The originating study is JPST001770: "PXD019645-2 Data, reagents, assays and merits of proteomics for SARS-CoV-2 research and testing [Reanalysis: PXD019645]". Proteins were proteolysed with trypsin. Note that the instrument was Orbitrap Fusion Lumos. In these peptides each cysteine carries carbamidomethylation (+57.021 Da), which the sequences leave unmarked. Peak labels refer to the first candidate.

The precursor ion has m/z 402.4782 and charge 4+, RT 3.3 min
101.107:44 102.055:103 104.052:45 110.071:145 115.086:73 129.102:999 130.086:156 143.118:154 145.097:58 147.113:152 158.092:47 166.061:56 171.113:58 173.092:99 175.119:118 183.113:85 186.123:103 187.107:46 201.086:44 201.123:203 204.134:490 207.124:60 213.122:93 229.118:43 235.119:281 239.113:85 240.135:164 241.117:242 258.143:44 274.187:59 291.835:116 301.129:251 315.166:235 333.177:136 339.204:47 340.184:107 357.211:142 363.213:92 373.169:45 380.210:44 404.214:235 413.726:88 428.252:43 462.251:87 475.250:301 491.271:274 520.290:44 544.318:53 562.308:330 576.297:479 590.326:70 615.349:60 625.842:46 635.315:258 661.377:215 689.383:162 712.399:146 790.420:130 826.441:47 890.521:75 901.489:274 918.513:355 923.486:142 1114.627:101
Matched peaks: {"y1": 147.113, "y2": 204.134, "y3": 333.177, "y4": 404.214, "y5": 475.250, "y6": 576.297, "y7": 689.383, "y8": 826.441, "y8^2+": 413.726, "y9": 923.486, "y9^2+": 462.251, "y12^2+": 590.326, "y13^2+": 625.842, "b2": 258.143, "b3": 357.211, "b4": 428.252, "b9": 918.513, "y1-H2O": 129.102, "y1-NH3": 130.086, "y2-H2O": 186.123, "y2-NH3": 187.107, "y3-H2O": 315.166, "b2-H2O": 240.135, "b2-NH3": 241.117, "b3-H2O": 339.204, "b3-NH3": 340.184, "b9-NH3": 901.489, "b11-H2O": 1114.627, "a1": 101.107, "a9": 890.521, "int. VA-CO": 143.118, "int. TA-CO": 145.097, "int. VA": 171.113, "int. TA": 173.092, "int. AE": 201.086, "int. EV-CO": 201.123, "int. PH-CO": 207.124, "int. EV": 229.118, "int. PH": 235.119, "int. KPH": 363.213, "int. TAAE": 373.169, "int. PHITA": 520.290, "Imm-E": 102.055, "Imm-H": 110.071}
Candidate: KEVAGAKPHITAAEGK
Confidence: 99%
Modifications: none
Calculated mass: 1605.8839 Da
Error: -0.1 ppm
Share of listed intensity explained: 74%
Neutral mass: 1605.884 Da
Order not fixed by the main ion series: K1-E2, G5-K7